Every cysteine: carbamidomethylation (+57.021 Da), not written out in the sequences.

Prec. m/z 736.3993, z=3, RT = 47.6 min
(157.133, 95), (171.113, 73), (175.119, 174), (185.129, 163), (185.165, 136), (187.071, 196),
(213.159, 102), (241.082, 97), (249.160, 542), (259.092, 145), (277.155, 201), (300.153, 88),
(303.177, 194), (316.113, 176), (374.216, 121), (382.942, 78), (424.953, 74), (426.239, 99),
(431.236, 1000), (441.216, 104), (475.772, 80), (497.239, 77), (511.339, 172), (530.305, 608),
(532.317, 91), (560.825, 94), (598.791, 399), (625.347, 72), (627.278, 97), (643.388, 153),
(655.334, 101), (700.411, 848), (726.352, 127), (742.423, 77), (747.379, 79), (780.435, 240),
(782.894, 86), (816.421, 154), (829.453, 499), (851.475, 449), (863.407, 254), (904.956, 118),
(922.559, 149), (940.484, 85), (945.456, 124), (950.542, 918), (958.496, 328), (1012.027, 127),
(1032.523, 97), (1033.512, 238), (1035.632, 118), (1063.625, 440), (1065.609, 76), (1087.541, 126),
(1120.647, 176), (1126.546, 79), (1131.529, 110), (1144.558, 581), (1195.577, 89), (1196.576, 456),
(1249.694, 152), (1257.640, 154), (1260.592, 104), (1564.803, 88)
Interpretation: LAVARPGDAVLGEEEGLVGAGAR
Estimated confidence: very high, 99%
PTMs: none; Elemental formula: C94H159N29O32; Calculated mass: 2206.1706 Da; Explained intensity: 71%; Backbone bonds with an ion: 16 of 22; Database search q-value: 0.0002; Residues whose order the peaks leave open: L1-A2, V3-R5, P6-D8, G21-A22
Matched peaks: y1 = 175.119, y3 = 303.177, y4 = 374.216, y5 = 431.236, y6 = 530.305, y7 = 643.388, y8 = 700.411, y9 = 829.453, y10 = 958.496, y11 = 1087.541, y12 = 1144.558, y13 = 1257.640, y21^2 = 1012.027, b2 = 185.129, b5 = 511.339, b8 = 780.435, b9 = 851.475, b9^2 = 426.239, b10 = 950.542, b10^2 = 475.772, b11 = 1063.625, b11^2 = 532.317, b12 = 1120.647, b12^2 = 560.825, b13 = 1249.694, b13^2 = 625.347, b16 = 1564.803, b16^2 = 782.894, y10-18 = 940.484, y12-18 = 1126.546, a2 = 157.133, a11 = 1035.632, int AV = 171.113, int VL-28 = 185.165, int DA = 187.071, int VL = 213.159, int EE-18 = 241.082, int EE = 259.092, int LGE = 300.153, int GEE = 316.113

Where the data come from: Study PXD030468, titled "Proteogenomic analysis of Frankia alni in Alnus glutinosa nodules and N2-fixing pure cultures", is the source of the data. The analysed material came from Frankia alni. Conditions of this sample: strain: ACN14a. Enzyme: trypsin. The data come from Q Exactive HF.